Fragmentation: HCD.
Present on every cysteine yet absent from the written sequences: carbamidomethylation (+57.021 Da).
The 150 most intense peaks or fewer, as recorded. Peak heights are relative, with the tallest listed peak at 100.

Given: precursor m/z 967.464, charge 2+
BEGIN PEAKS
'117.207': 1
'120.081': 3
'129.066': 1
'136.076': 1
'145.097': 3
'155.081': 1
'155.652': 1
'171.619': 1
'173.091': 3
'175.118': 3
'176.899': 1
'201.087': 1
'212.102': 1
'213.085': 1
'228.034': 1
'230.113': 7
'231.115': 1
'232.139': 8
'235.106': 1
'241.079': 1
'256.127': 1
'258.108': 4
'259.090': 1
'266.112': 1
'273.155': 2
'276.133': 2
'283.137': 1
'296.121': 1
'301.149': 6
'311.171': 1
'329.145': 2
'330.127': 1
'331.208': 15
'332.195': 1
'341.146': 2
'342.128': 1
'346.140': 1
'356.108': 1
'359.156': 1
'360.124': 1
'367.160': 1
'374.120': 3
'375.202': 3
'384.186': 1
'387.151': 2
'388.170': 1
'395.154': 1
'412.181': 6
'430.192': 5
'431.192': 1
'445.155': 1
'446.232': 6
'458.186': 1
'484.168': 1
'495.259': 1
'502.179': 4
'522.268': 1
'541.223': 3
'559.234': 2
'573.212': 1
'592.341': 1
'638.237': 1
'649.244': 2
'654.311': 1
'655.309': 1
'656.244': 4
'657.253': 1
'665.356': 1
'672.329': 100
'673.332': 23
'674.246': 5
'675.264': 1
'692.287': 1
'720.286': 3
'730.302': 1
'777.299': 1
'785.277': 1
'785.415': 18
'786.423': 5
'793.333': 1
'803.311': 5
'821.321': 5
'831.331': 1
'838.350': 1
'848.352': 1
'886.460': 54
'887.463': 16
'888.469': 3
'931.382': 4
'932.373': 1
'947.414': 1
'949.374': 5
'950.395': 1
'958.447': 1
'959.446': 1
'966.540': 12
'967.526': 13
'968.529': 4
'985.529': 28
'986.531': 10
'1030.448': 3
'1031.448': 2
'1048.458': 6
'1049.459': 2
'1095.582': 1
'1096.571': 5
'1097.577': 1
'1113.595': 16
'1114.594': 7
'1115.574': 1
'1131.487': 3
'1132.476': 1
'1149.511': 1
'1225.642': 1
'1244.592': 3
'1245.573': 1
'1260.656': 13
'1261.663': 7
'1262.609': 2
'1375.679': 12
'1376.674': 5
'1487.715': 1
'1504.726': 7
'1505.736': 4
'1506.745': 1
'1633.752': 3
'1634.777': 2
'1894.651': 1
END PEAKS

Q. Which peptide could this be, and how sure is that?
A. TAGAEEDFQVTLPEDVGR
Assignment confidence: strong, 90%

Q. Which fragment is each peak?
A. y1 (175.118), y2 (232.139), y3 (331.208), y4 (446.232), y6 (672.329), y7 (785.415), y8 (886.460), y9 (985.529), y10 (1113.595), y11 (1260.656), y12 (1375.679), y13 (1504.726), y14 (1633.752), b2 (173.091), b3 (230.113), b4 (301.149), b5 (430.192), b6 (559.234), b8 (821.321), b10 (1048.458), b11 (1149.511), y6-H2O (654.311), y6-NH3 (655.309), y10-H2O (1095.582), y10-NH3 (1096.571), b2-H2O (155.081), b3-H2O (212.102), b4-H2O (283.137), b5-H2O (412.181), b6-H2O (541.223), b7-H2O (656.244), b8-H2O (803.311), b9-H2O (931.382), b10-H2O (1030.448), b11-H2O (1131.487), b11-NH3 (1132.476), b12-NH3 (1245.573), a2 (145.097), a4 (273.155), a8 (793.333), p-H2O++ (958.447), internal-AG (129.066), internal-AE (201.087), internal-EE-H2O (241.079), internal-GAE (258.108), internal-EE (259.090), internal-FQ (276.133), internal-AGAE (329.145), internal-AEE (330.127), internal-PED (342.128), internal-EED-H2O (356.108), internal-EED (374.120), internal-FQV (375.202), internal-GAEE (387.151), internal-AEED (445.155), immonium F (120.081), b3 iso1 (231.115), b5 iso1 (431.192), b7-H2O iso1 (657.253), y6 iso1 (673.332), y7 iso1 (786.423), y8 iso1 (887.463), y8 iso2 (888.469), y9 iso1 (986.531), b10-H2O iso1 (1031.448), b10 iso1 (1049.459), y10-NH3 iso1 (1097.577), y10 iso1 (1114.594), y11 iso1 (1261.663), y12 iso1 (1376.674), y13 iso1 (1505.736), y13 iso2 (1506.745)

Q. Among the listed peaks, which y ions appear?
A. y1, y2, y3, y4, y6, y7, y8, y9, y10, y11, y12, y13 and y14.

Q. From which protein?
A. Polyunsaturated fatty acid lipoxygenase ALOX15B (ALOX15B, O15296), residues 46 to 63.